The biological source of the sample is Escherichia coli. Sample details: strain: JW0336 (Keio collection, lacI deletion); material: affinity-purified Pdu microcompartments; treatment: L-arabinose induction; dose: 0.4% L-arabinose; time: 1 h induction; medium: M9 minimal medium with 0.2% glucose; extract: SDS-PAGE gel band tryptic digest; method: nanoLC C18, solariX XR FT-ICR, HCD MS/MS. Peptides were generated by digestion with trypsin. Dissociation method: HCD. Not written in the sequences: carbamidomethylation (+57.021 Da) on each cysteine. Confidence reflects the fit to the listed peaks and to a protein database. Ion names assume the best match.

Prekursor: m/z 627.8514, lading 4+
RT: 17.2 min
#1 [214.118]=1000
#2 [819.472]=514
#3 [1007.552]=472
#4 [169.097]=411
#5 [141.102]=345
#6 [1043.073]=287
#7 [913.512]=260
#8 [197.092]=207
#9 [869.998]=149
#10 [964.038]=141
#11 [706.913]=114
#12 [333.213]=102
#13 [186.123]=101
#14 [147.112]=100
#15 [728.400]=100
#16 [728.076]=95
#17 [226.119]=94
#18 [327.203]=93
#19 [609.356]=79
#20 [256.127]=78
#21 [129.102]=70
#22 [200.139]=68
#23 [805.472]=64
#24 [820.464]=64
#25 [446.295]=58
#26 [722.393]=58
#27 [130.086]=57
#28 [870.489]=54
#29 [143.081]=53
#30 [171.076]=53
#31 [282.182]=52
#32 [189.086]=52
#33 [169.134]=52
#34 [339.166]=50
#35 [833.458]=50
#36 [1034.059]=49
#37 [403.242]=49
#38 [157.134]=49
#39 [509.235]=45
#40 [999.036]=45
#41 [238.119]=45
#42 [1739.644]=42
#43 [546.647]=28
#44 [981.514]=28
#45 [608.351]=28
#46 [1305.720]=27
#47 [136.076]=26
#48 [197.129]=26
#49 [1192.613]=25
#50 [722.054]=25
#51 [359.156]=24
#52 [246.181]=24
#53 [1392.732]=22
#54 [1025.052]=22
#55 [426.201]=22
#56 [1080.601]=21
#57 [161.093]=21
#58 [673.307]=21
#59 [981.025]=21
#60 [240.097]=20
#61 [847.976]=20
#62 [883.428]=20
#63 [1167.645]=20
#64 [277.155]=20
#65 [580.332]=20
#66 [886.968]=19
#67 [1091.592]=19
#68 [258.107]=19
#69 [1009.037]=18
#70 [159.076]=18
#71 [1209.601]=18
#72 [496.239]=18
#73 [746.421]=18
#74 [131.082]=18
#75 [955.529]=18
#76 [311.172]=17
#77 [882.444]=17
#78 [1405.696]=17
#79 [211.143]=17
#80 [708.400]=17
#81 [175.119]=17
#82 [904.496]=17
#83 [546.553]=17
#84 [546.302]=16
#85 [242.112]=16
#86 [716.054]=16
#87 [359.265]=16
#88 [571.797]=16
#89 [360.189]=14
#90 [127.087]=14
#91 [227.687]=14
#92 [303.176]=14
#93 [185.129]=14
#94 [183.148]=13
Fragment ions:
m/z 147.11: y1+ +K
m/z 246.18: y2+ +V
m/z 333.21: y3+ +S
m/z 446.30: y4+ +L
m/z 609.36: y5+ +Y
m/z 805.47: y7+ +PV
m/z 403.24: y7++
m/z 580.33: y10++ +PEK
m/z 706.91: y12++ +PR
m/z 819.47: y14++ +PQ
m/z 546.65: y14+++
m/z 870.00: y15++ +T
m/z 913.51: y16++ +S
m/z 964.04: y17++ +T
m/z 1007.55: y18++ +S
m/z 1043.07: y19++ +A
m/z 1091.59: y20++ +P
m/z 728.08: y20+++
m/z 546.30: y20++++
m/z 214.12: b2+ +VN
m/z 327.20: b3+ +L
m/z 129.10: y1-H2O+
m/z 130.09: y1-NH3+
m/z 904.50: y16-H2O++
m/z 955.53: y17-NH3++
m/z 999.04: y18-NH3++
m/z 1034.06: y19-H2O++
m/z 197.09: b2-NH3+
m/z 186.12: a2+
m/z 131.08: internal-AS-CO
m/z 141.10: internal-PA-CO
m/z 159.08: internal-AS
m/z 161.09: internal-ST-CO
m/z 169.10: internal-PA
m/z 169.13: internal-PV-CO
m/z 171.08: internal-ST-H2O
m/z 183.15: internal-LP-CO
m/z 189.09: internal-ST
m/z 197.13: internal-PV
m/z 211.14: internal-LP
m/z 226.12: internal-PQ
m/z 238.12: internal-PAS-H2O
m/z 256.13: internal-PAS
m/z 277.16: internal-YL
m/z 282.18: internal-LPA
m/z 360.19: internal-PVY
m/z 608.35: internal-PRPEK
m/z 136.08: immonium Y
m/z 546.55: y20++++ M+1
Proposed peptide: VNLPASTSTPQPRPEKPVYLSVK (very high, 99%)
Chemical formula: C113H186N30O34 | Monoisotopic mass: 2507.3748 Da | Matched intensity: 81% | Bonds covered: 16 of 22 | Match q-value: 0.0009 | Protein match: Biopolymer transport protein ExbD (exbD, P0ABV4) | Organism: Escherichia coli | Neutral mass: 2507.376 Da